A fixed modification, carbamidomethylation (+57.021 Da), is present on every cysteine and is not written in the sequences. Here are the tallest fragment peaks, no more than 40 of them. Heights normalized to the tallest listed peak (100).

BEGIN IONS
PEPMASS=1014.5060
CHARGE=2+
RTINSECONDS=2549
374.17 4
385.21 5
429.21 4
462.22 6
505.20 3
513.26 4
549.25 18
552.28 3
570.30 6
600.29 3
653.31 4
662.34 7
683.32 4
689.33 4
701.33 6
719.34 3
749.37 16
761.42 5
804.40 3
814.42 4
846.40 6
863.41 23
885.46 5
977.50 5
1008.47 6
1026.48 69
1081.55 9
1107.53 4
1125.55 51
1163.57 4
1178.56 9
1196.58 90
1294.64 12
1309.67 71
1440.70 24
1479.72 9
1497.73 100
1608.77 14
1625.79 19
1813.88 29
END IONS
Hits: {"TISTQGMLAVYNSLSEEGK": 0.99}
Chemical formula: C86H142N22O32S; Calculated monoisotopic mass: 2026.9881 Da; Intensity explained: 90%; Source protein: Ketol-acid reductoisomerase, chloroplastic (At3g58610, Q05758); Residues: 357-375; Precursor neutral mass: 2026.997 Da; Residues the ladder does not order: T1-I2, S3-T4, E16-K19
Identified fragments:
374.17,int STQG
385.21,b4-H2O+
462.22,y4+
513.26,b5-H2O+
549.25,y5+
662.34,y6+
701.33,b7-H2O+
719.34,b7+
749.37,y7+
804.40,y15-H2O++
814.42,b8-H2O+
846.40,y8-NH3+
863.41,y8+
885.46,b9-H2O+
1008.47,y9-H2O+
1026.48,y9+
1107.53,y10-H2O+
1125.55,y10+
1178.56,y11-H2O+
1196.58,y11+
1309.67,y12+
1440.70,y13+
1479.72,y14-H2O+
1497.73,y14+
1608.77,y15-NH3+
1625.79,y15+
1813.88,y17+

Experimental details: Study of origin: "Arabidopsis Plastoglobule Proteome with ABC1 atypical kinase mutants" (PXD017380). Sample from Arabidopsis thaliana. Sample conditions: strain: Col-0; time: 2.5 weeks growth; medium: soil, 16 hour photoperiod. The protease here was trypsin. The instrument used was Q Exactive.